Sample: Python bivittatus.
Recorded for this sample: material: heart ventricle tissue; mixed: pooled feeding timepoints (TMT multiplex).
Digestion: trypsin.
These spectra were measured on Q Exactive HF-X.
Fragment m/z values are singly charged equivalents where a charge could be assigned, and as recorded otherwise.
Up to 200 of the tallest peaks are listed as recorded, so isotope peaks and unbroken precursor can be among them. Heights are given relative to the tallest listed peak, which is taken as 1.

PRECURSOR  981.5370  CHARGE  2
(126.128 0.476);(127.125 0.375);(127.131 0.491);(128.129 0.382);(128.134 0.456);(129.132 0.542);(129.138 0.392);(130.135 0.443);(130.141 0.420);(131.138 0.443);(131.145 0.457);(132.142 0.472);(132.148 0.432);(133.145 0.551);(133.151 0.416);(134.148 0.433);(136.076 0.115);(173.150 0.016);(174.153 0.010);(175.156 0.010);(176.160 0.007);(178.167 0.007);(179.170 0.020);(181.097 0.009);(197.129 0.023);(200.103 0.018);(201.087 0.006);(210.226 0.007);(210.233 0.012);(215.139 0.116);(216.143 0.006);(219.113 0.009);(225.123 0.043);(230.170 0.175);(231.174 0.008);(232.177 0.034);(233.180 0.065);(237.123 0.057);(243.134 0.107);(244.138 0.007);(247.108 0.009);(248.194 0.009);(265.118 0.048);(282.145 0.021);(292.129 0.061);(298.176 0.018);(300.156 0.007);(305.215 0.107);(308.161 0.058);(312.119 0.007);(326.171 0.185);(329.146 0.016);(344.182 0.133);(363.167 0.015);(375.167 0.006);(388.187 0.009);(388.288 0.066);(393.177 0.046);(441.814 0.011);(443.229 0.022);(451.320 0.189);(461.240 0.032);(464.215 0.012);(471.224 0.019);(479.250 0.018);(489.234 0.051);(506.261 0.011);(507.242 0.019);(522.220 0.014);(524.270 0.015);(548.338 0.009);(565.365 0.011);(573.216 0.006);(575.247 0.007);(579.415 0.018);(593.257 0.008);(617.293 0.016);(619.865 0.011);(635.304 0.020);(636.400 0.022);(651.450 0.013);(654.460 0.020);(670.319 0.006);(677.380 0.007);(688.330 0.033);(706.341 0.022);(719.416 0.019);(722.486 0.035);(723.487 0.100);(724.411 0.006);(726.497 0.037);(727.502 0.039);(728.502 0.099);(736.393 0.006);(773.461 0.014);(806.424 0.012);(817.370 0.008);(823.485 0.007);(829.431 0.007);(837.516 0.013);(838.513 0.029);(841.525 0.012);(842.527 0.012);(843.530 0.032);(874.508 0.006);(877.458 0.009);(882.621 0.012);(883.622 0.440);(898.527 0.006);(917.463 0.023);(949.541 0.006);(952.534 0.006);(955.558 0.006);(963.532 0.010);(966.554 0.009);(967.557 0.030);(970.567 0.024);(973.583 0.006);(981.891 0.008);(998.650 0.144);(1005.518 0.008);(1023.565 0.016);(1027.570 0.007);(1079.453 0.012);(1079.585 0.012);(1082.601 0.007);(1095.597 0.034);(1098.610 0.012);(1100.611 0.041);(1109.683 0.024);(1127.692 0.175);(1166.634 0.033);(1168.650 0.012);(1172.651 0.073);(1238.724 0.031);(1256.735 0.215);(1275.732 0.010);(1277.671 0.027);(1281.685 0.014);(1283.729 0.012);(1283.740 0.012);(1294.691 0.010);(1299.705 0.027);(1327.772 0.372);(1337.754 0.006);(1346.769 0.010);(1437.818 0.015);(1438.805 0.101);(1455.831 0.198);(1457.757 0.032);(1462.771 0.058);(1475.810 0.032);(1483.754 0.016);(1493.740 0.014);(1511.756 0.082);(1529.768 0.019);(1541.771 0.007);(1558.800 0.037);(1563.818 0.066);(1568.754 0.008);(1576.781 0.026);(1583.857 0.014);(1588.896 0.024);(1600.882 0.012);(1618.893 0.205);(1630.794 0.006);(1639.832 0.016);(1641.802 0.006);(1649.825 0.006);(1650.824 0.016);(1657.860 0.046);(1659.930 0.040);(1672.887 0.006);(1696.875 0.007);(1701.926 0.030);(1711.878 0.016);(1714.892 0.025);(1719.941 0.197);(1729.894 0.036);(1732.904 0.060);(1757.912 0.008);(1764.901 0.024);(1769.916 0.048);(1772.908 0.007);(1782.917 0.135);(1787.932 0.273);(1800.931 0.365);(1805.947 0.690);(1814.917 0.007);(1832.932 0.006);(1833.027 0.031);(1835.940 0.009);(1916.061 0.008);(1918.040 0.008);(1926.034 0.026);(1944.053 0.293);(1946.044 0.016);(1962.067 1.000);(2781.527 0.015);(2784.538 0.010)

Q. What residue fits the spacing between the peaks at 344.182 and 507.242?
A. The spacing comes out at 163.060. That corresponds to tyrosine (Y), residue mass 163.063.

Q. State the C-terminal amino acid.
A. The residue is lysine (K).

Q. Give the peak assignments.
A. 451.32 y1, 883.62 y2, 998.65 y3, 1127.69 y4, 1256.74 y5, 1327.77 y6, 1455.83 y7, 1618.89 y8, 1719.94 y9, 1833.03 y10, 243.13 b2, 344.18 b3, 507.24 b4, 635.30 b5, 706.34 b6, 1079.45 b9, 1511.76 b10, 1109.68 y4-H2O, 1238.72 y5-H2O, 619.87 y5-H2O^2, 1437.82 y7-H2O, 1438.81 y7-NH3, 719.42 y7-H2O^2, 1600.88 y8-H2O, 1701.93 y9-H2O, 225.12 b2-H2O, 326.17 b3-H2O, 489.23 b4-H2O, 617.29 b5-H2O, 688.33 b6-H2O, 817.37 b7-H2O, 1493.74 b10-H2O, 215.14 a2, 479.25 a4, 1483.75 a10, 1962.07 precursor, 329.15 int. QAE, 363.17 int. YQA, 375.17 int. TYQ-H2O, 393.18 int. TYQ, 464.22 int. TYQA, 506.26 int. LTYQ, 677.38 int. EDK(+304.21), 806.42 int. EEDK(+304.21), 136.08 imm Y, 305.22 whole tag, 126.13 reporter ion, 127.13 reporter ion, 127.13 reporter ion, 128.13 reporter ion, 128.13 reporter ion, 129.13 reporter ion, 129.14 reporter ion, 130.14 reporter ion, 130.14 reporter ion, 131.14 reporter ion, 131.15 reporter ion, 132.14 reporter ion, 132.15 reporter ion, 133.15 reporter ion, 133.15 reporter ion, 134.15 reporter ion, 216.14 a2 13C, 244.14 b2 13C

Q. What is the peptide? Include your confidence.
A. ELTYQAEEDK(+304.21)K(+304.21)
Chance of being right: 0.99